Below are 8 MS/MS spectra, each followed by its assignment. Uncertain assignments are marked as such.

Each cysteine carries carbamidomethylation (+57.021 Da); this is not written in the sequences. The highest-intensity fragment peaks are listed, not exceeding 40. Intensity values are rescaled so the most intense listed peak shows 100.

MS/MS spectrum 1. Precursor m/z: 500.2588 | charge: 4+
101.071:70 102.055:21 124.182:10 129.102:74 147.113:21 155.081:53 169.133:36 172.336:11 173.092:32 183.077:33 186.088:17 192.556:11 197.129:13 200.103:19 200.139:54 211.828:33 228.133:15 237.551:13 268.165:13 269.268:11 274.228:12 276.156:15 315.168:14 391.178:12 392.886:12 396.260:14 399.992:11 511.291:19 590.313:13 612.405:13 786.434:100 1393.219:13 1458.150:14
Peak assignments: imm(Q) = 101.071; a1 = 102.055; y1-H2O = 129.102; y1 = 147.113; a2 = 173.092; b2-H2O = 183.077; int. PVA = 268.165; y2 = 276.156; int. KDA = 315.168; y3 = 391.178; int. PVAK = 396.260; y5 = 590.313; y7 = 786.434
Best match: EAQGDKDAANLVPVAKDEK
ID confidence: 90%
Other contenders: none

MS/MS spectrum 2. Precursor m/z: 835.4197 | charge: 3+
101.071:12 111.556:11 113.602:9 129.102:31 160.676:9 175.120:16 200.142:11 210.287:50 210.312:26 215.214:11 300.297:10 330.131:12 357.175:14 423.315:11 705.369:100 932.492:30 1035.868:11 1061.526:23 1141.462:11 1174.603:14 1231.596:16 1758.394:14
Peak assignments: imm(Q) = 101.071; y1 = 175.120; b2 = 200.142; int. DDV = 330.131; int. LEN = 357.175; y6 = 705.369; y8 = 932.492; y9 = 1061.526; y10 = 1174.603
Best match: AKDDVIQM(+15.99)QGEVLENLPNATFR
ID confidence: 90%
Other contenders: none

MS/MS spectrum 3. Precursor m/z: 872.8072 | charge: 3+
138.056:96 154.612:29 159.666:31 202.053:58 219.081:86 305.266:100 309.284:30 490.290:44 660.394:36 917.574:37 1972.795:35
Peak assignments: b2 = 219.081; y4 = 490.290; y6 = 660.394
Best match: AM(+15.99)LEDIAILTGGTVIAEEIGLTLEK
ID confidence: 60%
Other contenders: none

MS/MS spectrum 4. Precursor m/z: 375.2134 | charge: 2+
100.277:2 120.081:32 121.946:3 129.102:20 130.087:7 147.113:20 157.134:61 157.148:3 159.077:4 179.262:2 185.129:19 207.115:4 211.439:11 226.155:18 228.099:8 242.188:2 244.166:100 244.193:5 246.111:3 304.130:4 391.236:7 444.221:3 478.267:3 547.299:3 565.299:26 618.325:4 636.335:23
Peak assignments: imm(F) = 120.081; y1-H2O = 129.102; y1-NH3 = 130.087; y1 = 147.113; a2 = 157.134; int. AS = 159.077; b2 = 185.129; y2-H2O = 226.155; int. ASS-H2O = 228.099; y2 = 244.166; int. ASS = 246.111; y3 = 391.236; y4 = 478.267; y5 = 565.299; y6-H2O = 618.325; y6 = 636.335
Best match: LASSFPK
ID confidence: 99%
Other contenders: none

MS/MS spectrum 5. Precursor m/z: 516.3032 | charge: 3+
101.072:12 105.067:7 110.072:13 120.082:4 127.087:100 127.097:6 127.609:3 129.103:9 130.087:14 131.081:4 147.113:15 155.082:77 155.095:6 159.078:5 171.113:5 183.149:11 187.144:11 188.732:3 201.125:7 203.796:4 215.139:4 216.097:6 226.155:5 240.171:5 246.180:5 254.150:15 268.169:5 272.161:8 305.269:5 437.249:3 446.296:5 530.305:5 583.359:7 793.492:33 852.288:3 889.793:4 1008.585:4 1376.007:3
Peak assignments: imm(Q) = 101.072; imm(H) = 110.072; a2 = 127.087; y1-H2O = 129.103; y1-NH3 = 130.087; int. GT-CO = 131.081; y1 = 147.113; b2 = 155.082; int. GT = 159.078; int. LG = 171.113; int. LS = 201.125; y4-NH3++ = 215.139; int. SQ = 216.097; a3 = 240.171; y2 = 246.180; int. LGT-H2O = 254.150; b3 = 268.169; int. LGT = 272.161; int. HSLV = 437.249; y4 = 446.296; y5 = 583.359; y7 = 793.492; y9 = 1008.585
Best match: GPLGTLSQPIHSLVK
ID confidence: 99%
Other contenders: none

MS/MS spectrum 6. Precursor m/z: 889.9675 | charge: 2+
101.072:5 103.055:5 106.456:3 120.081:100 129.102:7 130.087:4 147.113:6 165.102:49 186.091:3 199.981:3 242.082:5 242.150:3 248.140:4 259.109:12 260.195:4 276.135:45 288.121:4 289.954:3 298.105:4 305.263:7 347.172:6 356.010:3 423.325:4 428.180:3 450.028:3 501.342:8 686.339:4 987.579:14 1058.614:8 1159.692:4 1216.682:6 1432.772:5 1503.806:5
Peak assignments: imm(Q) = 101.072; imm(F) = 120.081; y1-H2O = 129.102; y1-NH3 = 130.087; y1 = 147.113; int. LGA = 242.150; a2 = 248.140; b2-NH3 = 259.109; y2 = 260.195; b2 = 276.135; int. ADT = 288.121; b3 = 347.172; y5 = 501.342; y10 = 987.579; y11 = 1058.614; y13 = 1216.682; y15 = 1432.772; y16 = 1503.806
Best match: FQADTGTAGTTNLGALLK
ID confidence: 90%
Other contenders: none

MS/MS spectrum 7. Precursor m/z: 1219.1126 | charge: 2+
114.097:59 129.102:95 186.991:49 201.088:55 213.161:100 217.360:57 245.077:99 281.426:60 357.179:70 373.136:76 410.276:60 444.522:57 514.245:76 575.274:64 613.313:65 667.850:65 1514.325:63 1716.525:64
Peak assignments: y2-H2O = 201.088; b2 = 213.161; int. LGAD = 357.179; int. GADE = 373.136; int. KPLA = 410.276; b5 = 514.245; y6 = 575.274; b6 = 613.313
Best match: VLEGDVLKPLAGEGNGANGALGADEA
ID confidence: 60%
Other contenders: none

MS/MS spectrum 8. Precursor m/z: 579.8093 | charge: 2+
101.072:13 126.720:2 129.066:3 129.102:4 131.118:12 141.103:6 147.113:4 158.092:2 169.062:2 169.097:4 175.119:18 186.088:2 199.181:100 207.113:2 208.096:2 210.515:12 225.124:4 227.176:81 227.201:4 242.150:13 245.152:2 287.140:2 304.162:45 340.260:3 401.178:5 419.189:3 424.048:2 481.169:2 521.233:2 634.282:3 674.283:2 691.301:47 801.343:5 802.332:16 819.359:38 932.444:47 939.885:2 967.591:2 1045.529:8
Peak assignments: imm(Q) = 101.072; y1-NH3 = 158.092; y1 = 175.119; int. QG = 186.088; a2 = 199.181; b2 = 227.176; int. IQ = 242.150; y2 = 304.162; b3 = 340.260; y3-H2O = 401.178; y3 = 419.189; y5 = 634.282; y6 = 691.301; y7-H2O = 801.343; y7-NH3 = 802.332; y7 = 819.359; y8 = 932.444; y9 = 1045.529
Best match: ILIQGNTDER
ID confidence: 99%
Other contenders: none

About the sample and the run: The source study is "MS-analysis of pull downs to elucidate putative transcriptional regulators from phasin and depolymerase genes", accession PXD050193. In terms of species, the sample is from Cupriavidus necator H16. The proteins were cleaved with trypsin. The measurements were made on Q Exactive HF. Processing: isotope clusters collapsed and converted to charge 1; other peaks left as measured.